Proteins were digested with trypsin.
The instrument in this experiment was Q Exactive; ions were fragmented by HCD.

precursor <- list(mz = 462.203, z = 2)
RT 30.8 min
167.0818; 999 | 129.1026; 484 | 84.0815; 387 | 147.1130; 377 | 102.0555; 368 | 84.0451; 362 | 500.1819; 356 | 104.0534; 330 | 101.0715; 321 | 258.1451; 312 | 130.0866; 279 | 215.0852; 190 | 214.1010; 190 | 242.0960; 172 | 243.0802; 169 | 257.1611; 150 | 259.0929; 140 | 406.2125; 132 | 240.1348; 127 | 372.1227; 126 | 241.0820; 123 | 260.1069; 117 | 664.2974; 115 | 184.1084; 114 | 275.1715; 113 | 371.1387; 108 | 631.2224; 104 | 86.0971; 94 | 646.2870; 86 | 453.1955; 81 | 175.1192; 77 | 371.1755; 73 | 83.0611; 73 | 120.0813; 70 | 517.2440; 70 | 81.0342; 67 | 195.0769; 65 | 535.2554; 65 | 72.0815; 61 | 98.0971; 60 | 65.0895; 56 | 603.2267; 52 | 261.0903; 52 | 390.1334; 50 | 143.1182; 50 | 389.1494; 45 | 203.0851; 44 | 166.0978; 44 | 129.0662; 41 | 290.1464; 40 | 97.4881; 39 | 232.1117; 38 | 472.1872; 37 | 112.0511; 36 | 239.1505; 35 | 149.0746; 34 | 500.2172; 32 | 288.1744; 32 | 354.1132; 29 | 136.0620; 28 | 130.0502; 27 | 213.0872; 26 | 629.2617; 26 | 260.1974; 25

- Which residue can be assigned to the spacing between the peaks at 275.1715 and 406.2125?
  The residue mass of methionine (M) is 131.0405, which matches the gap of 131.0410.

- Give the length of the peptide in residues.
  Peptide length = 7 residues.

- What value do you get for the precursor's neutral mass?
  The neutral mass is 922.391 Da, from (m/z − 1.00728) × 2.

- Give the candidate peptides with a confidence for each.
  1. QMEEMQK: confident, 99%

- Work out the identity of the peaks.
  {"imm E-18": 84.0451, "imm K-17": 84.0815, "a1": 101.0715, "imm E": 102.0555, "imm M": 104.0534, "y1-18": 129.1026, "y1-17": 130.0866, "y1": 147.1130, "a2": 232.1117, "internal-EE-18": 241.0820, "b2-18": 242.0960, "b2-17": 243.0802, "y2-18": 257.1611, "y2-17": 258.1451, "internal-EE": 259.0929, "b2": 260.1069, "internal-ME": 261.0903, "y2": 275.1715, "b3-18": 371.1387, "b3-17": 372.1227, "b3": 389.1494, "internal-MEE": 390.1334, "y3": 406.2125, "precursor-18^2": 453.1955, "b4-18": 500.1819, "y4-18": 517.2440, "y4": 535.2554, "b5-18": 631.2224, "y5-18": 646.2870, "y5": 664.2974}

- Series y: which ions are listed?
  y1, y2, y3, y4 and y5.